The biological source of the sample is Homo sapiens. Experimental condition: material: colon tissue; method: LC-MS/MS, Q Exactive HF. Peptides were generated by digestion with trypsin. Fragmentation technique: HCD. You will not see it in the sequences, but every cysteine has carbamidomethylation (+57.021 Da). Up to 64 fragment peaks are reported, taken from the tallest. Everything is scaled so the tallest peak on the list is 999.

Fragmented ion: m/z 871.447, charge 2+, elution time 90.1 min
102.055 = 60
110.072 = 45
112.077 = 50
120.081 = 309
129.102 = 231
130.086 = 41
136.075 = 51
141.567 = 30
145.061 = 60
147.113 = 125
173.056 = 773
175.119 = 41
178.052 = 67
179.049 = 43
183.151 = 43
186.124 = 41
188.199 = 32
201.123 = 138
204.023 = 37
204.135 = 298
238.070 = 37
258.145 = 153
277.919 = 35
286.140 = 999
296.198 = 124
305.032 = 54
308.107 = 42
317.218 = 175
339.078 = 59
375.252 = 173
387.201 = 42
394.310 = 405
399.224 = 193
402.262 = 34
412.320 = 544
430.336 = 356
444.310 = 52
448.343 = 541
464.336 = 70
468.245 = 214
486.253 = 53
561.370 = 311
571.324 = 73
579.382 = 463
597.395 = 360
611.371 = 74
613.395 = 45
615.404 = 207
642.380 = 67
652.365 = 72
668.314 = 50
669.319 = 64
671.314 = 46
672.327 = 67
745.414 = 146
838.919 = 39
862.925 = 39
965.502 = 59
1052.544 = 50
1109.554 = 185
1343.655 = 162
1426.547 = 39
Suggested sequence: [+43.0058]-EIISFGSGYGGNSLLGK
Certainty: 90%
PTMs: carbamylation on the N-terminus; Elemental formula: C77H120N20O26; Calculated monoisotopic mass: 1740.8683 Da; Matched intensity: 49%; Bonds covered: 11 of 16; Observed mass: 1740.879 Da
Annotation:
102.055 = 60 E immonium
110.072 = 45 ?
112.077 = 50 ?
120.081 = 309 F immonium
129.102 = 231 y1-H2O
130.086 = 41 y1-NH3
136.075 = 51 Y immonium
141.567 = 30 ?
145.061 = 60 a1
147.113 = 125 y1
173.056 = 773 b1
175.119 = 41 ?
178.052 = 67 ?
179.049 = 43 ?
183.151 = 43 ?
186.124 = 41 y2-H2O
188.199 = 32 ?
201.123 = 138 int(IS)
204.023 = 37 ?
204.135 = 298 y2
238.070 = 37 ?
258.145 = 153 a2
277.919 = 35 ?
286.140 = 999 b2
296.198 = 124 ?
305.032 = 54 ?
308.107 = 42 ?
317.218 = 175 y3
339.078 = 59 ?
375.252 = 173 ?
387.201 = 42 ?
394.310 = 405 ?
399.224 = 193 b3
402.262 = 34 ?
412.320 = 544 ?
430.336 = 356 ?
444.310 = 52 ?
448.343 = 541 ?
464.336 = 70 ?
468.245 = 214 b4-H2O
486.253 = 53 b4
561.370 = 311 ?
571.324 = 73 ?
579.382 = 463 ?
597.395 = 360 ?
611.371 = 74 ?
613.395 = 45 ?
615.404 = 207 ?
642.380 = 67 ?
652.365 = 72 ?
668.314 = 50 ?
669.319 = 64 ?
671.314 = 46 ?
672.327 = 67 y14++
745.414 = 146 y8
838.919 = 39 ?
862.925 = 39 precursor-NH3++
965.502 = 59 y10
1052.544 = 50 y11
1109.554 = 185 y12
1343.655 = 162 y14
1426.547 = 39 ?